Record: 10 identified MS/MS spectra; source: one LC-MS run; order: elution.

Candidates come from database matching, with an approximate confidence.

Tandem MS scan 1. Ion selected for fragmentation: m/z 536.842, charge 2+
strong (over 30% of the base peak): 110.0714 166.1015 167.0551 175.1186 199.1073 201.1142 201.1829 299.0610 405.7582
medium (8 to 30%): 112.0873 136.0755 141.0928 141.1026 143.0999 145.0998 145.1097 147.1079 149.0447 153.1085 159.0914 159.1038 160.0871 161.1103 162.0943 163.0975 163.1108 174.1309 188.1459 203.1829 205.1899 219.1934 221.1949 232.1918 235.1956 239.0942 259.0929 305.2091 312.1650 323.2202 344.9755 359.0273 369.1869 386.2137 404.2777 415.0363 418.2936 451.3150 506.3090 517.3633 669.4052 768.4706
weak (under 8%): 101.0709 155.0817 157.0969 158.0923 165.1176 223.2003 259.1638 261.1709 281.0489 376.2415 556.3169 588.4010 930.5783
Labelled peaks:
175.1186: y1 +R
386.2137: y4 +GPG
556.3169: y6 +AV
669.4052: y7 +L
404.2777: b1 +[+304.2054]-V
517.3633: b2 +L
588.4010: b3 +A
158.0923: y1-NH3
312.1650: y3-NH3
369.1869: y4-NH3
112.0873: R-NH3 immonium
305.2091: tag ion
First choice: [+304.2054]-VLAVGPGR [0.90]
Theoretical neutral mass: 1071.6707 Da | Intensity explained: 14% | Cleavages seen: 5 of 7

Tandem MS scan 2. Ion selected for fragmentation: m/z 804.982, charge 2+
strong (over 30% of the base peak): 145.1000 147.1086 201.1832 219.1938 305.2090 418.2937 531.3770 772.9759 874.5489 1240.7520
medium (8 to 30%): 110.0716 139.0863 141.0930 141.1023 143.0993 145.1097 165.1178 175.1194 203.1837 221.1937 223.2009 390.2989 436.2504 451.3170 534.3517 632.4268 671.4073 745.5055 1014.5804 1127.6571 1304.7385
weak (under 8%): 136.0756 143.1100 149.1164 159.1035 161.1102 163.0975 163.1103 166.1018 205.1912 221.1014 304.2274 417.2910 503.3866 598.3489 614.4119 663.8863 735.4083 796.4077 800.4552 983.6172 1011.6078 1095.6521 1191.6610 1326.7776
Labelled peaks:
451.3170: y1 +K[+304.2054]
598.3489: y2 +M[+15.9949]
735.4083: y3 +H
1191.6610: y7
418.2937: b1 +[+304.2054]-I
531.3770: b2 +I
632.4268: b3 +T
745.5055: b4 +L
874.5489: b5 +E
1011.6078: b6 +H
534.3517: y2-CH4SO
671.4073: y3-CH4SO
800.4552: y4-CH4SO
1014.5804: y6-CH4SO
1127.6571: y7-CH4SO
614.4119: b3-H2O
390.2989: a1
503.3866: a2
983.6172: a6
772.9759: precursor-CH4SO(2+)
110.0716: H immonium
305.2090: tag ion
First choice: [+304.2054]-IITLEHM[+15.9949]K[+304.2054] [0.99]
Theoretical neutral mass: 1607.9530 Da | Intensity explained: 48% | Cleavages seen: 7 of 7

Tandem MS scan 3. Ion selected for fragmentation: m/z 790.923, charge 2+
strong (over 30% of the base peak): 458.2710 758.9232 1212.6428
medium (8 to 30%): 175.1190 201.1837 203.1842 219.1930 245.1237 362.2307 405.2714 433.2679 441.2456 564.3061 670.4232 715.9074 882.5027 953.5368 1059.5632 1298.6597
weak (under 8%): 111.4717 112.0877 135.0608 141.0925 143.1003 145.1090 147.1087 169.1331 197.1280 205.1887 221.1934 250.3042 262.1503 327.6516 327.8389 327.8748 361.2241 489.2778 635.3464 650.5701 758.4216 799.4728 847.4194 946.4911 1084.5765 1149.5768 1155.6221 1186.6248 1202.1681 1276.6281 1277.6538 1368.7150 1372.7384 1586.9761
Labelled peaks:
175.1190: y1 +R
262.1503: y2 +S
361.2241: y3 +V
458.2710: y4 +P
670.4232: y6 +VI
799.4728: y7 +E
946.4911: y8 +M[+15.9949]
362.2307: b1 +[+304.2054]-G
433.2679: b2 +A
564.3061: b3 +M
635.3464: b4 +A
245.1237: y2-NH3
441.2456: y4-NH3
882.5027: y8-CH4SO
953.5368: y9-CH4SO
1084.5765: y10-CH4SO
1155.6221: y11-CH4SO
405.2714: a2
758.9232: precursor-CH4SO(2+)
112.0877: R-NH3 immonium
First choice: [+304.2054]-GAMAM[+15.9949]EVIPVSR [0.99]
Theoretical neutral mass: 1579.8369 Da | Intensity explained: 58% | Cleavages seen: 10 of 11

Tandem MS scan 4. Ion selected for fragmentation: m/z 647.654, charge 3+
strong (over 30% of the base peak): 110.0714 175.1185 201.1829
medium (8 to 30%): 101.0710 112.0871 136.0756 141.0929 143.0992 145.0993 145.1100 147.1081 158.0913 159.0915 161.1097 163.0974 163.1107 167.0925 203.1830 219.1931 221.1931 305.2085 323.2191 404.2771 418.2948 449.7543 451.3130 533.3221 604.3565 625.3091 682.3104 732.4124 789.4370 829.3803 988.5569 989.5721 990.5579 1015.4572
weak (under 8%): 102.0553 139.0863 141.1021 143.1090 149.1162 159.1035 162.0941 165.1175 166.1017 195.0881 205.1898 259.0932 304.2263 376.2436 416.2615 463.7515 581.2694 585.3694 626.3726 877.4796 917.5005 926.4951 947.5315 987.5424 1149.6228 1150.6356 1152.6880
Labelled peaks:
175.1185: y1 +R
581.2694: y4 +YNE
682.3104: y5 +T
829.3803: y6 +F
1015.4572: y7 +W
404.2771: b1 +[+304.2054]-V
533.3221: b2 +E
604.3565: b3 +A
732.4124: b4 +Q
789.4370: b5 +G
926.4951: b6 +H
463.7515: b6(2+)
158.0913: y1-NH3
167.0925: int(GH-CO)
195.0881: int(GH)
101.0710: Q immonium
102.0553: E immonium
110.0714: H immonium
112.0871: R-NH3 immonium
136.0756: Y immonium
159.0915: W immonium
305.2085: tag ion
First choice: [+304.2054]-VEAQGHWFTYNER [0.99]
Theoretical neutral mass: 1939.9484 Da | Intensity explained: 50% | Cleavages seen: 10 of 12 | Source protein: Proteasome alpha-type subunits domain-containing protein (PCOR1329_LOCUS19289, A0ABN9RCJ1)

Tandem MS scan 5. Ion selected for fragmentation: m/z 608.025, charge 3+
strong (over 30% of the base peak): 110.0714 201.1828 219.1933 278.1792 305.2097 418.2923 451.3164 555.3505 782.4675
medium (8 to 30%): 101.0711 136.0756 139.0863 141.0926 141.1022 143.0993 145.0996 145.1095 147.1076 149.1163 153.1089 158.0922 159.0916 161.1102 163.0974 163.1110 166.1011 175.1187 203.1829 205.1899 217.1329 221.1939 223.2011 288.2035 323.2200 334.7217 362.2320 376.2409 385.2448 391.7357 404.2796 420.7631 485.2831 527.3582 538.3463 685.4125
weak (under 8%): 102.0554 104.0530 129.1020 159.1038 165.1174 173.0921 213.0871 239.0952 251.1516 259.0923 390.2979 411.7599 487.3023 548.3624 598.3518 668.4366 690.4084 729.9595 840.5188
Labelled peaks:
451.3164: y1 +K[+304.2054]
538.3463: y2 +S
685.4125: y3 +F
782.4675: y4 +P
391.7357: y4(2+)
418.2923: b1 +[+304.2054]-I
555.3505: b2 +H
278.1792: b2(2+)
668.4366: b3 +I
334.7217: b3(2+)
385.2448: b4(2+) +T
840.5188: b5 +A
420.7631: b5(2+)
485.2831: b6(2+) +E
376.2409: b4-H2O(2+)
411.7599: b5-H2O(2+)
390.2979: a1
527.3582: a2
173.0921: int(TA)
102.0554: E immonium
110.0714: H immonium
305.2097: tag ion
First choice: [+304.2054]-IHITAEAPFSK[+304.2054] [0.99]
Theoretical neutral mass: 1821.0610 Da | Intensity explained: 48% | Cleavages seen: 10 of 10 | Source protein: Large ribosomal subunit protein eL22 (PCOR1329_LOCUS64142, A0ABN9W594)

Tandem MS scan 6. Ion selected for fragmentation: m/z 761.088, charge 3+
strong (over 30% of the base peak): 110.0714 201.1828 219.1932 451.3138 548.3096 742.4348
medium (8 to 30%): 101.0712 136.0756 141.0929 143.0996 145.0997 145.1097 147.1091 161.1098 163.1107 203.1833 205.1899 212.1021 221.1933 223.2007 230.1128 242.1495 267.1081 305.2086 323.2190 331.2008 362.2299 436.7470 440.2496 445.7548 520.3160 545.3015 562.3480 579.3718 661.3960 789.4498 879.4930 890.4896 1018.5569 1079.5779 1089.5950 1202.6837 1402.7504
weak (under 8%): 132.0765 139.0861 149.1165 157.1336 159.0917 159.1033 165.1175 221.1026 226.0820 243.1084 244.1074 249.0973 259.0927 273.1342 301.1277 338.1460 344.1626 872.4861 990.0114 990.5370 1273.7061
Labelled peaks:
451.3138: y1 +K[+304.2054]
579.3718: y2 +Q
742.4348: y3 +Y
879.4930: y4 +H
440.2496: y4(2+)
1079.5779: y6 +AE
362.2299: b1 +[+304.2054]-G
548.3096: b2 +W
661.3960: b3 +L
789.4498: b4 +Q
890.4896: b5 +T
1018.5569: b6 +Q
1089.5950: b7 +A
1202.6837: b8 +I
1273.7061: b9 +A
1402.7504: b10 +E
562.3480: y2-NH3
990.5370: y5-H2O
872.4861: b5-H2O
520.3160: a2
212.1021: int(QT-H2O)
230.1128: int(QT)
242.1495: int(LQ)
249.0973: int(EH-H2O)
267.1081: int(EH)
273.1342: int(HY-CO)
301.1277: int(HY)
338.1460: int(AEH)
101.0712: Q immonium
110.0714: H immonium
136.0756: Y immonium
159.0917: W immonium
305.2086: tag ion
First choice: [+304.2054]-GWLQTQAIAEHYQK[+304.2054] [0.99]
Theoretical neutral mass: 2280.2476 Da | Intensity explained: 61% | Cleavages seen: 13 of 13 | Source protein: Uncharacterized protein (PCOR1329_LOCUS64377, A0ABN9W615)

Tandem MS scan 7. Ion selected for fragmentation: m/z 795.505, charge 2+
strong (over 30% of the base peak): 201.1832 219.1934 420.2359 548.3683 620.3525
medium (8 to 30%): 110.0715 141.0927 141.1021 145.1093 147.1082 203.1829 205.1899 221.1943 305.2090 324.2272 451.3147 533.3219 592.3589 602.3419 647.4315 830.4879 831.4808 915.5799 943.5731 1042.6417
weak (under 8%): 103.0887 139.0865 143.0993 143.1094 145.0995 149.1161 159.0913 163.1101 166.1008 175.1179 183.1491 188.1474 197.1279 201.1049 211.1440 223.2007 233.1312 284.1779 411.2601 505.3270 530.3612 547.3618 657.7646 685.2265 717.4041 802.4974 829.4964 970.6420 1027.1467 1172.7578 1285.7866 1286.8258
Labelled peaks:
451.3147: y1 +K[+304.2054]
548.3683: y2 +P
647.4315: y3 +V
970.6420: y6 +PLL
420.2359: b1 +[+304.2054]-D
533.3219: b2 +L
620.3525: b3 +S
717.4041: b4 +P
830.4879: b5 +L
943.5731: b6 +L
1042.6417: b7 +V
530.3612: y2-H2O
602.3419: b3-H2O
505.3270: a2
592.3589: a3
802.4974: a5
915.5799: a6
183.1491: int(PL-CO)
197.1279: int(VP)
211.1440: int(PL)
324.2272: int(PLL)
411.2601: int(LSPL)
305.2090: tag ion
First choice: [+304.2054]-DLSPLLVPK[+304.2054] [0.99]
Theoretical neutral mass: 1589.0014 Da | Intensity explained: 62% | Cleavages seen: 8 of 8

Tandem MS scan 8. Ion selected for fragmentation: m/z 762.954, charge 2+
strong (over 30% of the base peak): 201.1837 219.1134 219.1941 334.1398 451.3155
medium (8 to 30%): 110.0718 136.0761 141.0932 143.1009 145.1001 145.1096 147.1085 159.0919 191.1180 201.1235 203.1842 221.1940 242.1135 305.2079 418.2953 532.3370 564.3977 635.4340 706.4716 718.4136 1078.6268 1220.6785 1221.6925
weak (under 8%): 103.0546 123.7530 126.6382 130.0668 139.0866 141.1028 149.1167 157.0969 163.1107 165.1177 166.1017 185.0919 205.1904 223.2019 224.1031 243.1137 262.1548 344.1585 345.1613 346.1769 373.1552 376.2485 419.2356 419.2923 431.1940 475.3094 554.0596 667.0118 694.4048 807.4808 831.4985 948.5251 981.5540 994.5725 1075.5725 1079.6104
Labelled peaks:
451.3155: y1 +K[+304.2054]
694.4048: y3 +NE
807.4808: y4 +L
418.2953: b1 +[+304.2054]-L
532.3370: b2 +N
718.4136: b3 +W
831.4985: b4 +L
159.0919: W immonium
First choice: [+304.2054]-LNWLNEK[+304.2054] [0.95]
Theoretical neutral mass: 1523.8921 Da | Intensity explained: 17% | Cleavages seen: 5 of 6 | Source protein: Uncharacterized protein (PCOR1329_LOCUS80285, A0ABN9XZE8)

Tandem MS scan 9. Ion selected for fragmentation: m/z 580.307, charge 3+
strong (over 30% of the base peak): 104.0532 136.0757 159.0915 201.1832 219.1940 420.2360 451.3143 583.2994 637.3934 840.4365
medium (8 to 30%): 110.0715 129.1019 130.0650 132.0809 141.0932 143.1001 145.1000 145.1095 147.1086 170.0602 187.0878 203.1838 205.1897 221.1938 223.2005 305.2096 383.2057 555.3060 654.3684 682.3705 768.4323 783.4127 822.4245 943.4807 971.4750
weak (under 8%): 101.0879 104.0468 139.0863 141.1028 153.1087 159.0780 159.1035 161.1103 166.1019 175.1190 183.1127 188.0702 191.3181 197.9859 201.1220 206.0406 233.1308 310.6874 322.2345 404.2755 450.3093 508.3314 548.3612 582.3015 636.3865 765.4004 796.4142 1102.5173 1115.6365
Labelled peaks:
451.3143: y1 +K[+304.2054]
637.3934: y2 +W
768.4323: y3 +M
420.2360: b1 +[+304.2054]-D
583.2994: b2 +Y
682.3705: b3 +V
783.4127: b4 +T
840.4365: b5 +G
971.4750: b6 +M
1102.5173: b7 +M
310.6874: y2-NH3(2+)
765.4004: b4-H2O
822.4245: b5-H2O
555.3060: a2
654.3684: a3
943.4807: a6
183.1127: int(VT-H2O)
201.1220: int(VT)
104.0532: M immonium
136.0757: Y immonium
159.0915: W immonium
305.2096: tag ion
First choice: [+304.2054]-DYVTGMMWK[+304.2054] [0.99]
Theoretical neutral mass: 1737.9044 Da | Intensity explained: 67% | Cleavages seen: 8 of 8

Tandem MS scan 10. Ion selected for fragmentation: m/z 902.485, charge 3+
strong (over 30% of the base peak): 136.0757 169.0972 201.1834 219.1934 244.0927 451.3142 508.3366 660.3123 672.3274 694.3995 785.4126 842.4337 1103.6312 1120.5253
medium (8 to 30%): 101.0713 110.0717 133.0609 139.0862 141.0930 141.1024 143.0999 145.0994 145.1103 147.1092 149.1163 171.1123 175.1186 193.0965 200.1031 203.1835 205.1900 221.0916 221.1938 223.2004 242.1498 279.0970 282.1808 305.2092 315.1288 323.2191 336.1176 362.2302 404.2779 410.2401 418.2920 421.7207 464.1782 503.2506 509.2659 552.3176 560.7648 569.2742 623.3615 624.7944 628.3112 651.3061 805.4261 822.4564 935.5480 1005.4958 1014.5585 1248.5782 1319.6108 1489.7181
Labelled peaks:
451.3142: y1 +K[+304.2054]
508.3366: y2 +G
623.3615: y3 +D
694.3995: y4 +A
822.4564: y5 +Q
935.5480: y6 +L
1103.6312: y8 +PA
552.3176: y8(2+)
362.2302: b1 +[+304.2054]-G
509.2659: b2 +M[+15.9949]
672.3274: b3 +Y
785.4126: b4 +L
842.4337: b5 +G
1005.4958: b6 +Y
1120.5253: b7 +D
1248.5782: b8 +Q
1319.6108: b9 +A
1489.7181: b11 +VA
805.4261: y5-NH3
141.1024: int(PA-CO)
169.0972: int(PA)
171.1123: int(LG)
193.0965: int(GY-CO)
200.1031: int(QA)
221.0916: int(GY)
242.1498: int(LQ)
244.0927: int(DQ)
279.0970: int(YD)
282.1808: int(ALP)
315.1288: int(DQA)
336.1176: int(GYD)
410.2401: int(PALQ)
101.0713: Q immonium
136.0757: Y immonium
305.2092: tag ion
First choice: [+304.2054]-GM[+15.9949]YLGYDQAVALPALQADGK[+304.2054] [0.99]
Theoretical neutral mass: 2704.4356 Da | Intensity explained: 63% | Cleavages seen: 17 of 19

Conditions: organism=Prorocentrum donghaiense. The study asks how temperature changes the proteome of the marine dinoflagellate Prorocentrum donghaiense. Cultures were acclimated semi-continuously at 19, 22, 25 and 28 °C, and two biological replicates per temperature were combined in one iTRAQ 8-plex set that was fractionated before LC-MS/MS. Protease: trypsin. Recorded with HCD fragmentation (instrument: Q Exactive).